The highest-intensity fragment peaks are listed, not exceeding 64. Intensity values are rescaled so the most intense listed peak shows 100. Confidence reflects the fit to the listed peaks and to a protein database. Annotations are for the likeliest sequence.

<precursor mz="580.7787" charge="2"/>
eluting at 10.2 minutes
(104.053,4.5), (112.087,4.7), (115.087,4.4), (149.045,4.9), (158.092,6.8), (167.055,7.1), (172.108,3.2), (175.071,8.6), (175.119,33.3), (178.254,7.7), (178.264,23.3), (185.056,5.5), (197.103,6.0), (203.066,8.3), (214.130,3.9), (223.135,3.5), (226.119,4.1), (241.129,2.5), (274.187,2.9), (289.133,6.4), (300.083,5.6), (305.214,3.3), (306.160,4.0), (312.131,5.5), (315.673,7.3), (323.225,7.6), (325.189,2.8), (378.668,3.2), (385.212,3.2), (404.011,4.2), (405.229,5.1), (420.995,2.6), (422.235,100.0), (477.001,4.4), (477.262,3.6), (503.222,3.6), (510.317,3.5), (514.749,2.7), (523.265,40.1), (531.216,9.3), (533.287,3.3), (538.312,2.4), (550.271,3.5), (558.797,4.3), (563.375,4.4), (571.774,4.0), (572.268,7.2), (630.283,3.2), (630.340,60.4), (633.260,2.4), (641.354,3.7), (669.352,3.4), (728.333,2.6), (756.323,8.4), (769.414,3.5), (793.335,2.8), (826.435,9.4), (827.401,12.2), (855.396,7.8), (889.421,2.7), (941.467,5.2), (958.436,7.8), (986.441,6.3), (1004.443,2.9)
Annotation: 175.119 [y1], 306.160 [y2], 405.229 [y3], 533.287 [y4], 630.340 [y5], 315.673 [y5++], 422.235 [y7++], 523.265 [y9++], 203.066 [b2], 531.216 [b5], 756.323 [b7], 378.668 [b7++], 855.396 [b8], 986.441 [b9], 158.092 [y1-NH3], 289.133 [y2-NH3], 769.414 [y6-NH3], 385.212 [y6-NH3++], 826.435 [y7-NH3], 941.467 [y8-NH3], 514.749 [y9-NH3++], 185.056 [b2-H2O], 300.083 [b3-H2O], 175.071 [a2], 503.222 [a5], 728.333 [a7], 827.401 [a8], 958.436 [a9], 571.774 [precursor-H2O++], 572.268 [precursor-NH3++], 214.130 [int. GR], 226.119 [int. PQ], 325.189 [int. PQV], 104.053 [imm. M], 112.087 [imm. R-NH3]
Sequence: DSDGRPQVMR
Estimated confidence: firm
Other candidates: none
Measured neutral mass: 1159.543 Da
Order taken from the database: G4-R5

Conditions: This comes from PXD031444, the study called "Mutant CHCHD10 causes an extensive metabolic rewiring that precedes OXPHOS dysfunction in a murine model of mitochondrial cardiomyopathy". This one is from Mus musculus. Experimental condition: material: heart. Digestion: trypsin. MS2 spectra: HCD, acquired on Orbitrap Fusion Lumos.